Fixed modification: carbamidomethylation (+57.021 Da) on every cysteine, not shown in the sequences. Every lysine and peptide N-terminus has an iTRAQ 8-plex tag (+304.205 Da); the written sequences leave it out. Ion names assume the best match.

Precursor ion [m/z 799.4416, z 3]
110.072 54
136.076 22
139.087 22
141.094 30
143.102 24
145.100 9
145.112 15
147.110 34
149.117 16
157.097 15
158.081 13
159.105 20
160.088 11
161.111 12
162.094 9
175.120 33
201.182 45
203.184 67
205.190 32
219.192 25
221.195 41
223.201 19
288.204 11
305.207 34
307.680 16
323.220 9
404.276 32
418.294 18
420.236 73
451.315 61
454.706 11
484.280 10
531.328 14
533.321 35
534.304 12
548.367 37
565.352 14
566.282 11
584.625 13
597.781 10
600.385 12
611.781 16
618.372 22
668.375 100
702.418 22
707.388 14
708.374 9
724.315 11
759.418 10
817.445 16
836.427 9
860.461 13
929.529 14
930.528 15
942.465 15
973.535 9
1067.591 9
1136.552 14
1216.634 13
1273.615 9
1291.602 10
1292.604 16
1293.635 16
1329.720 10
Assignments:
  110.072 immonium H
  420.236 b1
  451.315 y1
  533.321 b2
  534.304 y6++
  565.352 y2
  702.418 y3
  759.418 b4
  817.445 y4
  860.461 b5
  930.528 y5
  973.535 b6
  1067.591 y6
  1216.634 b8
  1329.720 b9
Best match: DLPETLNELHLDHNK
Match confidence: near certain
Also possible: n/a
Intensity explained: 26%; Neutral mass: 2395.303 Da; Stretches of unproven order: P3-E4, N7-E8

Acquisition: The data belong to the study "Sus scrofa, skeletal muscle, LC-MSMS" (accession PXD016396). Species of origin: Sus scrofa domesticus. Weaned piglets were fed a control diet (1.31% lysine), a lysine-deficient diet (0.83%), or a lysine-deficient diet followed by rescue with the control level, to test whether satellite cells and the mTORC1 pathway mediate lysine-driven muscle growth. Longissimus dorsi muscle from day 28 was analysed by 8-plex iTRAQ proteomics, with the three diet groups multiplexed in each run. Experimental condition: run type: fraction series; strain: Duroc x Landrace x Large White crossbred; material: longissimus dorsi skeletal muscle; multiplexed diets: control (1.31% lysine), lysine deficiency (0.83% lysine), lysine rescue, pooled reference; fraction: 10. The proteins were cleaved with trypsin. Instrument used: Orbitrap Fusion. Fragmentation used: HCD.